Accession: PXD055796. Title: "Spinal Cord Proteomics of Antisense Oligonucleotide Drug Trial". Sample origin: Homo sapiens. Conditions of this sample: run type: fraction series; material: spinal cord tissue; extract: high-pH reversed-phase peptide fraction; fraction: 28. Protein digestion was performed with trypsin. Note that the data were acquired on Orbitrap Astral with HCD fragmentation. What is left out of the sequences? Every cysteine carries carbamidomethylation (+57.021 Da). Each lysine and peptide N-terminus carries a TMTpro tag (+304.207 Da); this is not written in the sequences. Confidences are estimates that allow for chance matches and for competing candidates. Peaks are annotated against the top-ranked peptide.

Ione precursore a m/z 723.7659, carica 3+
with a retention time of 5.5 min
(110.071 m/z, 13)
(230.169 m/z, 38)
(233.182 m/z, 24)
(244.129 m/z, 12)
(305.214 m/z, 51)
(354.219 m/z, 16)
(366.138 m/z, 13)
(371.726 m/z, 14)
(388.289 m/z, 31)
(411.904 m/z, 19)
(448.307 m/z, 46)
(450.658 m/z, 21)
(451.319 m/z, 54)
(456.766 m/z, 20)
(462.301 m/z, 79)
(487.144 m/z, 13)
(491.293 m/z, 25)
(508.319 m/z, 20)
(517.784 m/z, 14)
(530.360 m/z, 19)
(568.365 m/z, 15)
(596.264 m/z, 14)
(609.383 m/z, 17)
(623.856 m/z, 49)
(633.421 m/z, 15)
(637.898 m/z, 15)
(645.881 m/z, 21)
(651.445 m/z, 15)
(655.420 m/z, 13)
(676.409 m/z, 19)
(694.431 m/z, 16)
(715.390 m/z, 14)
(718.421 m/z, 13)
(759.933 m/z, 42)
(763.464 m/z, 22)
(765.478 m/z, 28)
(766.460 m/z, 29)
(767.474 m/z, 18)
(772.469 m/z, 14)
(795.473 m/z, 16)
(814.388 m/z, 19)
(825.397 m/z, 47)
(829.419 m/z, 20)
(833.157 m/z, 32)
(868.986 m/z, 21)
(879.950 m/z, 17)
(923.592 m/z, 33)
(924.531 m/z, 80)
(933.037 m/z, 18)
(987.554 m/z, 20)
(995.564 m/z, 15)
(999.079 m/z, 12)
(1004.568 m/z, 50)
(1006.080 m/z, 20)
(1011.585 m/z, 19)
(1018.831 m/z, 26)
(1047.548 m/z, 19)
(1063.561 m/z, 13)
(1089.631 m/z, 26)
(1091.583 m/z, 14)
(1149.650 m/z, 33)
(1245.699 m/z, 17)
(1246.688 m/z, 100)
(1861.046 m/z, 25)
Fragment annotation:
y1 +K	451.319
y3 +SI	651.445
y4 +D	766.460
y6 +GT	924.531
y8 +PQ	1149.650
y9 +P	1246.688
y9²⁺	623.856
b1 +W	491.293
b2 +K	923.592
b2²⁺	462.301
b8²⁺	759.933
y3-H2O	633.421
y7-H2O²⁺	517.784
internal PPQGTD	596.264
whole tag	305.214
Leading candidate: WKPPQGTDSIK [99%]
Modified residues: only the fixed ones
Molecular formula: C81[13C]21H164N18[15N]6O26
Monoisotopic mass: 2168.2775 Da
Mass error: -0.8 ppm
Explained intensity: 38%
Backbone bonds with an ion: 7 of 10
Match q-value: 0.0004
Organism: Homo sapiens